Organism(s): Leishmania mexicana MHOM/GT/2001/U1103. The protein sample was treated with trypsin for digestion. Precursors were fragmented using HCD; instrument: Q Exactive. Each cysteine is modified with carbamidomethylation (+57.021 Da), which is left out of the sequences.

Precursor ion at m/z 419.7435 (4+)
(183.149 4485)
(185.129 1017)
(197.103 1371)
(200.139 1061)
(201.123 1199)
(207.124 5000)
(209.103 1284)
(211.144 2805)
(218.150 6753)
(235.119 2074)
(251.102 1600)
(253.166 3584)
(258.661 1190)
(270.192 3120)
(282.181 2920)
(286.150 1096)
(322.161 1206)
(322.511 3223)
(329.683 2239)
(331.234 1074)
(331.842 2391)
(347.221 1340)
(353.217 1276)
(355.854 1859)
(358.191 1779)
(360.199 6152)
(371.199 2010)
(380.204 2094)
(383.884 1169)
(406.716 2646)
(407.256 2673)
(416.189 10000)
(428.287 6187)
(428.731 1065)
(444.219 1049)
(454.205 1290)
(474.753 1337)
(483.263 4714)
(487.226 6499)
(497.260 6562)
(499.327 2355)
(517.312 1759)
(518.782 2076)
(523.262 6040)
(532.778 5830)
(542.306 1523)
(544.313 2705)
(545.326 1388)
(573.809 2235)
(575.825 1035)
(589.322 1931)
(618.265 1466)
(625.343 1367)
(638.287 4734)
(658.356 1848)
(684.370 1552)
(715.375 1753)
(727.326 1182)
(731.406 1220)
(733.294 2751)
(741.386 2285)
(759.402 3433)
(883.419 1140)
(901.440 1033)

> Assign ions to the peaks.
  218.150 y2 +AK
  331.234 y3 +I
  428.287 y4 +P
  499.327 y5 +A
  270.192 b2 +IR
  407.256 b3 +H
  544.313 b4 +H
  658.356 b5 +N
  329.683 b5++
  759.402 b6 +T
  380.204 b6++
  428.731 b7++ +P
  497.260 b8++ +H
  331.842 b8+++
  532.778 b9++ +A
  589.322 b10++ +I
  200.139 y2-H2O
  201.123 y2-NH3
  253.166 b2-NH3
  741.386 b6-H2O
  371.199 b6-H2O++
  731.406 a6
  282.181 internal IAP
  353.217 internal AIAP

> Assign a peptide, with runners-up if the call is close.
IRHHNTPHAIAPIAK
Match confidence: confident
Not ruled out: n/a

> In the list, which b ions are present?
b2, b3, b4, b5, b6, b7, b8, b9 and b10.

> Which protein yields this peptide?
Calpain-like cysteine peptidase (LMXM_31_2010, E9B2Y1), residues 45 to 59.

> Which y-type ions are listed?
y2, y3, y4 and y5.

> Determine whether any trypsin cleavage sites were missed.
The number of missed sites is 1: after R2.